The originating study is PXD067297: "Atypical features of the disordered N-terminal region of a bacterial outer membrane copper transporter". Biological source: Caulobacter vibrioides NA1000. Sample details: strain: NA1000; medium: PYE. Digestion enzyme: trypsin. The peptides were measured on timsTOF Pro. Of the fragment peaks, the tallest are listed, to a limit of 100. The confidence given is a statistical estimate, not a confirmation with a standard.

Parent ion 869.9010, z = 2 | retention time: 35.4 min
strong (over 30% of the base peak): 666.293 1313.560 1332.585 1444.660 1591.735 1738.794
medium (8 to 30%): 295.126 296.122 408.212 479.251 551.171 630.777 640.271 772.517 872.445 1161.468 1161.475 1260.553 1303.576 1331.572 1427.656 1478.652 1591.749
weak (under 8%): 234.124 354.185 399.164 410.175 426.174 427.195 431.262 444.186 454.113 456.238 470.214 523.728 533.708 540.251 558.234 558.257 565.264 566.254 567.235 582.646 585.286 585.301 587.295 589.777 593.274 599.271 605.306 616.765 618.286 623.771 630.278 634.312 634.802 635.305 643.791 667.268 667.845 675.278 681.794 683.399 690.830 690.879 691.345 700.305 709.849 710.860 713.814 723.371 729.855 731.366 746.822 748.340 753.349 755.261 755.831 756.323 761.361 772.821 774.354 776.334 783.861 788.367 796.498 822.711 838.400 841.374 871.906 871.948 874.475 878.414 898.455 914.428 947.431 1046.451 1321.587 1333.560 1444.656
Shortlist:
1) GM(ox)GRPC(cam)VSGAGDVAIFE: 0.99
Modified residues: oxidation on M2 and carbamidomethylation on C6
Calculated monoisotopic mass: 1737.7814 Da
Precursor error: +3.5 ppm
Intensity explained: 49%
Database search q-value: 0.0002
Protein match: Pyruvate, phosphate dikinase (CCNA_01538, A0A0H3C7L8)
Species: Caulobacter vibrioides
Neutral mass: 1737.787 Da
Stretches of unproven order: M2-R4, P5-C6, G9-G11
Annotated peaks: 1444.660 is b(15), 1738.794 is prec, 666.293 is b(14)++, 1591.735 is b(16), 1313.560 is b(14)-H2O, 295.126 is y(2), 630.777 is b(13)++, 1303.576 is y(13)-H2O, 1427.656 is b(15)-NH3, 1260.553 is b(13), 479.251 is y(4), 408.212 is y(3), 1161.475 is b(12), 1331.572 is b(14), 431.262 is int. VAIF, 878.414 is y(9), 675.278 is b(6), 774.354 is b(7), 523.728 is b(11)++, 1321.587 is y(13), 841.374 is y(16)++, 354.185 is b(4)-CH4SO, 756.323 is b(7)-H2O, 947.431 is y(10)-H2O, 1046.451 is b(11)